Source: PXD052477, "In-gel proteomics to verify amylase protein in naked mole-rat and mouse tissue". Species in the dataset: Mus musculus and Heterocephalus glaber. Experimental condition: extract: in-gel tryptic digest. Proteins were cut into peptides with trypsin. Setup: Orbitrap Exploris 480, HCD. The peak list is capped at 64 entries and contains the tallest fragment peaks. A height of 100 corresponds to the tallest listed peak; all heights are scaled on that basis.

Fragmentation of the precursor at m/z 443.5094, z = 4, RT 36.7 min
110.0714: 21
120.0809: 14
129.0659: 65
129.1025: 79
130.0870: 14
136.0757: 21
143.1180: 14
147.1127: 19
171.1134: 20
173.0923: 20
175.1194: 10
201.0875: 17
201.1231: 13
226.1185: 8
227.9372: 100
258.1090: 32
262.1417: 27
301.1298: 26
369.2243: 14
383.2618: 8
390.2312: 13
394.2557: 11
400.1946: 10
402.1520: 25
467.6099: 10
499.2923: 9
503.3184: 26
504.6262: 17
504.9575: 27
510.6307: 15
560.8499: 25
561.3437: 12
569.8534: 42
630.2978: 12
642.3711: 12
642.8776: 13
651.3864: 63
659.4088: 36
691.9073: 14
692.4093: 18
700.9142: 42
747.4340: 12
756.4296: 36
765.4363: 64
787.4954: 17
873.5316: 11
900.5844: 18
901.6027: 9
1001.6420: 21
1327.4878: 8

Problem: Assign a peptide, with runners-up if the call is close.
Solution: LGAEVYHTLKGVIKDK
Confidence in the match: very high, 99%

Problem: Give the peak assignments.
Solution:
imm H 110.0714
int(GA) 129.0659
y1-H2O 129.1025
y1-NH3 130.0870
imm Y 136.0757
a2 143.1180
y1 147.1127
b2 171.1134
int(AE-CO) 173.0923
int(AE) 201.0875
int(GAE) 258.1090
y2 262.1417
int(YH) 301.1298
y3 390.2312
y7++ 394.2557
int(VYH) 400.1946
y12+++ 467.6099
y4 503.3184
y13+++ 510.6307
y10-H2O++ 560.8499
y10-NH3++ 561.3437
y10++ 569.8534
y6-NH3 642.3711
y11-NH3++ 642.8776
y11++ 651.3864
y6 659.4088
y12-H2O++ 691.9073
y12-NH3++ 692.4093
y12++ 700.9142
y13-H2O++ 756.4296
y13++ 765.4363
y7 787.4954
y8 900.5844
y9 1001.6420

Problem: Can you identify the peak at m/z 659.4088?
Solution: What appears at m/z 659.4088 is y6, namely the last 6 residues (GVIKDK), charge 1+.